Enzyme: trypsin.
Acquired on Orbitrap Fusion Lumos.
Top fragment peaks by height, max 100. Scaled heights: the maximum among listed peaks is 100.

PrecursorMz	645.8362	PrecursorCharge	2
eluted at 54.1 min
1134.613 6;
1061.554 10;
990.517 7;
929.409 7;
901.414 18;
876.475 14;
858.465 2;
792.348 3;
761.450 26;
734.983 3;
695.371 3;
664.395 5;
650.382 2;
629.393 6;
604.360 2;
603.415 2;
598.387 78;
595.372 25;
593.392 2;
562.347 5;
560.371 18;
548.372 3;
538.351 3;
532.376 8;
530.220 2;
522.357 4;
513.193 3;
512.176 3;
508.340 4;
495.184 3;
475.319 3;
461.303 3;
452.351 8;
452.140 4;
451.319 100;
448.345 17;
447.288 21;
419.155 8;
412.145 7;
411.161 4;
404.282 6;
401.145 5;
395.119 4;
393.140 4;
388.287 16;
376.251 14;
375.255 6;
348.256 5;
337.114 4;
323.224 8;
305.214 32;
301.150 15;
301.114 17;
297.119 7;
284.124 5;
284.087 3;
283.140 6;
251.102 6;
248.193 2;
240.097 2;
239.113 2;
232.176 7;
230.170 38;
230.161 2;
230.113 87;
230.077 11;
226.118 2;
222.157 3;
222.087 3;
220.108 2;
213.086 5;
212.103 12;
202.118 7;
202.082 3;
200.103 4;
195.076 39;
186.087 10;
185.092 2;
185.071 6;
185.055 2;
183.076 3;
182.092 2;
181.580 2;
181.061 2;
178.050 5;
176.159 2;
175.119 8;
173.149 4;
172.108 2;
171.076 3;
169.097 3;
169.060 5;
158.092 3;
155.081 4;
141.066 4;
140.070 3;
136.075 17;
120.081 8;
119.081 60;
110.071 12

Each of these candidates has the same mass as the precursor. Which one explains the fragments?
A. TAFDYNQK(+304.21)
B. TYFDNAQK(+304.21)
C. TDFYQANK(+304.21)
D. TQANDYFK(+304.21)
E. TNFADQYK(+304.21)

D, TQANDYFK(+304.21). Matched b and y ions by option: 1 for A, 1 for B, 1 for C, 9 for D and 1 for E.

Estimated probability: 99%
Assigned peaks:
451.319	y1
598.387	y2
761.450	y3
876.475	y4
990.517	y5
1061.554	y6
230.113	b2
301.150	b3
530.220	b5
858.465	y4-H2O
212.103	b2-H2O
213.086	b2-NH3
283.140	b3-H2O
284.124	b3-NH3
513.193	b5-NH3
202.118	a2
301.114	internal-AND
393.140	internal-NDY
120.081	Imm-F
136.075	Imm-Y
305.214	tag ion